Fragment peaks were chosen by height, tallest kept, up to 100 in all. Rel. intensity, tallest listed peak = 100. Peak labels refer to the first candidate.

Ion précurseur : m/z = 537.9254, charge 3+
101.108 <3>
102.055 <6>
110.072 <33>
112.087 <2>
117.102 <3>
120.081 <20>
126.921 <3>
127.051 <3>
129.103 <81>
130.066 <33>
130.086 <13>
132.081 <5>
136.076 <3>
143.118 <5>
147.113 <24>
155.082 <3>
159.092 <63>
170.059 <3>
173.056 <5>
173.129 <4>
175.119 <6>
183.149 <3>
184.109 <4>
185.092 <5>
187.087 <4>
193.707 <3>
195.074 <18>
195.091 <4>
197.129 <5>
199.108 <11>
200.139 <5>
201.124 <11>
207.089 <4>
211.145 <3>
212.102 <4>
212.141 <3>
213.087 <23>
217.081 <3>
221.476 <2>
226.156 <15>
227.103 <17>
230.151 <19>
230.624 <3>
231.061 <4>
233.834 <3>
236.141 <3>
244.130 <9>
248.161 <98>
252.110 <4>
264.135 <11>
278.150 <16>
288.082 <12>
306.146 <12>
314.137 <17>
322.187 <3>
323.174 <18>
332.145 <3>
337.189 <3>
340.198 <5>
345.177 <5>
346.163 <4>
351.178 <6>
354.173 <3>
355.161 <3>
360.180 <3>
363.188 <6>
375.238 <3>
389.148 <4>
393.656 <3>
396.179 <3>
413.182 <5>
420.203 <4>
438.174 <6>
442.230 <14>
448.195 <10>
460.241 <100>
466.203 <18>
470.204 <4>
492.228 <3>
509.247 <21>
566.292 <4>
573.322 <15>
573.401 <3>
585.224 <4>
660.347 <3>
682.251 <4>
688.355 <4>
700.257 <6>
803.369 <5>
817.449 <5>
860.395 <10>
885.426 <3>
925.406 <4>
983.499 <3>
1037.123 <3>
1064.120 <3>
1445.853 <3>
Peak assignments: K immonium 101.108, E immonium 102.055, y1-H2O 129.103, y1-NH3 130.086, y1 147.113, W immonium 159.092, internal GD 173.056, internal IP-CO 183.149, a2 184.109, internal PD-CO 185.092, b2-NH3 195.074, internal PE-CO 199.108, internal IP 211.145, b2 212.102, internal PD 213.087, internal DT 217.081, internal PK 226.156, internal PE 227.103, y2-H2O 230.151, y4 2+ 230.624, internal DD 231.061, y2 248.161, internal GDD 288.082, internal PDT 314.137, b3-H2O 322.187, b3-NH3 323.174, b3 340.198, y3-H2O 345.177, y3-NH3 346.163, y3 363.188, internal PEW 413.182, y4-H2O 442.230, y4 460.241, internal PEWG 470.204, b5 566.292, y5 573.322, y6 688.355, internal PEWGDD 700.257, y7 803.369, y8 860.395
Proposed sequence: NPKPEWGDDIPDTK
Conf.: firm
Alternative assignments: none close
Molecular formula: C71H106N18O25 | Calculated mass: 1610.7577 Da | Bond coverage: 11 of 13 | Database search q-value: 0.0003 | Protein: asparagine synthase (glutamine-hydrolyzing) (NCU04303, Q1K728) | Precursor neutral mass: 1610.754 Da

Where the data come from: The sample derives from Neurospora crassa. Recorded for this sample: strain: FGSC 2489; genotype: wild type; medium: Vogel's salts, pre-grown on 2% sucrose; treatment: cellobiose; dose: 0.5%; time: 2 minute. Cleavage enzyme: trypsin. Run on Q Exactive.